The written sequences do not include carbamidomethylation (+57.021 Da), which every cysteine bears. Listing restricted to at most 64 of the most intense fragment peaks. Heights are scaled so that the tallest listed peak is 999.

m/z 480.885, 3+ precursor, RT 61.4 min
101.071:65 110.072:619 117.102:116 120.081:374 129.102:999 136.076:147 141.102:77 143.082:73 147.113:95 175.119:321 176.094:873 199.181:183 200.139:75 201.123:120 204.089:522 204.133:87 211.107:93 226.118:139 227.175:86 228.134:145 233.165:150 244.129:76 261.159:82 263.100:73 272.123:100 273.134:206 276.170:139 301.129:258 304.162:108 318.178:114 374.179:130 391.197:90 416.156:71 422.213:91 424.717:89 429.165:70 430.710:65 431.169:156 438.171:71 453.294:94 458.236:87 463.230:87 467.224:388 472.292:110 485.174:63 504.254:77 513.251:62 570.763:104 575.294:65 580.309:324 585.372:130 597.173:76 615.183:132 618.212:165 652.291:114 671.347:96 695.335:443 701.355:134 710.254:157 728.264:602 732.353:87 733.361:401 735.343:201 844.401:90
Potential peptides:
1) HYN[Deamidated]SDKDLYER (almost certain)
Bond coverage: 9 of 10; Precursor neutral mass: 1439.633 Da
Peak identities: 175.119 -> y1 +R; 304.162 -> y2 +E; 467.224 -> y3 +Y; 580.309 -> y4 +L; 695.335 -> y5 +D; 513.251 -> y8(2+) +SDK; 570.763 -> y9(2+) +N[Deamidated]; 652.291 -> y10(2+) +Y; 301.129 -> b2 +HY; 416.156 -> b3 +N[Deamidated]; 618.212 -> b5 +SD; 431.169 -> b7(2+) +KD; 485.174 -> b4-18; 273.134 -> a2; 110.072 -> immonium H; 136.076 -> immonium Y

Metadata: Sample details: organism: Synechococcus; treatment: cyanophage infection. The proteins underwent trypsin digestion. Run on Q Exactive, fragmented with HCD.